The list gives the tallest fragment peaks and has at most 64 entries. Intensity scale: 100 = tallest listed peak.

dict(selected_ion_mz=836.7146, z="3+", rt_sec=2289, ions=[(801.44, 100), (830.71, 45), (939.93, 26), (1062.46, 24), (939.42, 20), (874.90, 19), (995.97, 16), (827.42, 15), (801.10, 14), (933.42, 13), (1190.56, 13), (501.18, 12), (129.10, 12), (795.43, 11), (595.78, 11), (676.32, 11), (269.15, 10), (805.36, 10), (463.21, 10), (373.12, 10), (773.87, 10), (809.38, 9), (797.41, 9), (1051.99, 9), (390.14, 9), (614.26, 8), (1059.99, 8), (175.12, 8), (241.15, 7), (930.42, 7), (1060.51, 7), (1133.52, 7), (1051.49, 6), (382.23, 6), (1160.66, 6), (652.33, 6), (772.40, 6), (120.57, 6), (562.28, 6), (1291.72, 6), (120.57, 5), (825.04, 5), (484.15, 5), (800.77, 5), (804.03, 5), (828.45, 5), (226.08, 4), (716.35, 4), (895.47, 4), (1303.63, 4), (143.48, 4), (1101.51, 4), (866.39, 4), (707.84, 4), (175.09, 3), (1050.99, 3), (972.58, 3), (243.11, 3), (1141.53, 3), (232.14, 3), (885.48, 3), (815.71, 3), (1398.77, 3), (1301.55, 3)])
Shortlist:
* QNM(+15.99)QLEW(+15.99)DQLKEQENVC(+57.02)QR [probable]
Modified residues: oxidation on M3, oxidation on W7 and carbamidomethylation on C17 | Theoretical neutral mass: 2507.1169 Da | Protein: Chromosome condensation protein dpy-27 (dpy-27, P48996) | Position in protein: 449-467 | Precursor neutral mass: 2507.122 Da | Residues whose order the peaks leave open: Q1-N2, C17-Q18
Ions assigned: 175.12 y1; 226.08 b2-NH3; 243.11 b2; 373.12 b3-NH3; 390.14 b3; 463.21 y3; 501.18 b4-NH3; 562.28 y4; 595.78 y9++; 614.26 b5-NH3; 652.33 y10++; 676.32 y5; 707.84 y11-NH3++; 716.35 y11++; 773.87 y12++; 805.36 y6; 830.71 p-H2O+++; 866.39 y13-NH3++; 874.90 y13++; 930.42 y14-H2O++; 933.42 y7; 939.42 y14++; 939.93 y14++ isotope; 995.97 y15++; 1050.99 y16-H2O++; 1051.49 y16-NH3++; 1051.99 y16-NH3++ isotope; 1059.99 y16++; 1062.46 y8; 1101.51 y17-CH4SO++; 1133.52 y17++; 1190.56 y9; 1301.55 b10-NH3; 1303.63 y10

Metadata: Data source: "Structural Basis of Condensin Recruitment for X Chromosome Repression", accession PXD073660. The biological material was derived from Caenorhabditis elegans. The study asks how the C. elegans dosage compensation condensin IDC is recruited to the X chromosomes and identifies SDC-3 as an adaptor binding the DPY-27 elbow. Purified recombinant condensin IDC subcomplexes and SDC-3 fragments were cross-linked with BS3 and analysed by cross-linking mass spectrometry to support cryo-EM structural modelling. Sample conditions: treatment: BS3 cross-linking; dose: 0.5 mM BS3; extract: in-gel trypsin digest of cross-linked bands. Peptides were produced with trypsin as the protease. Note that the instrument was Orbitrap Ascend.